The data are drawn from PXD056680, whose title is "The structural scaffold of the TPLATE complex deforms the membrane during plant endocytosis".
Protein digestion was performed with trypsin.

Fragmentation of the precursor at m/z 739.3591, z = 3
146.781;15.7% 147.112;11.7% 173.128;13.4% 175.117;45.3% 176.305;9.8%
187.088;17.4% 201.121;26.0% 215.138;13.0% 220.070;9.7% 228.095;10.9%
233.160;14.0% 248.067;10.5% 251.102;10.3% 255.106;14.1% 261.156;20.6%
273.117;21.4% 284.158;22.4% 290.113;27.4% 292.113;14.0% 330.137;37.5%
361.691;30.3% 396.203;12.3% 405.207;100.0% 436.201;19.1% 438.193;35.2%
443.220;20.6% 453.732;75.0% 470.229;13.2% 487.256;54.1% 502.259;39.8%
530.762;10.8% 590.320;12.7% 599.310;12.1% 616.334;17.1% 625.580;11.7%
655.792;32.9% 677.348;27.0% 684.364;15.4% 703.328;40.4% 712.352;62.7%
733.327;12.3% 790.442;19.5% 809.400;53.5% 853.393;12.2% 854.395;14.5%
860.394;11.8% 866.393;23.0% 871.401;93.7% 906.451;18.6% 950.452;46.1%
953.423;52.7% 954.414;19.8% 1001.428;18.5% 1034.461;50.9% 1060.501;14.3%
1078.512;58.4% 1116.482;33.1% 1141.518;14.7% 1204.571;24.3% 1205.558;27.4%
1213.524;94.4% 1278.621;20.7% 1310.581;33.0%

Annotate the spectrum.
y1 = 175.117; internal YS = 251.102; b7-H2O^2 = 396.203; b7^2 = 405.207; b8^2 = 453.732; y4-NH3 = 470.229; y4 = 487.256; b9^2 = 502.259; y11^2 = 655.792; a6 = 684.364; y6 = 703.328; b6 = 712.352; b7 = 809.400; y7 = 866.393; b8 = 906.451; y8 = 953.423; y9 = 1116.482; y10 = 1213.524; y11 = 1310.581

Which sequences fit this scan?
SPIREEPPPPYSYSEPQSR - very high, 99%

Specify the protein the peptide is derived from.
SH3 domain-containing protein (TASH3, F4IL68), residues 1092 to 1110 (other genes whose proteins hold it: 5).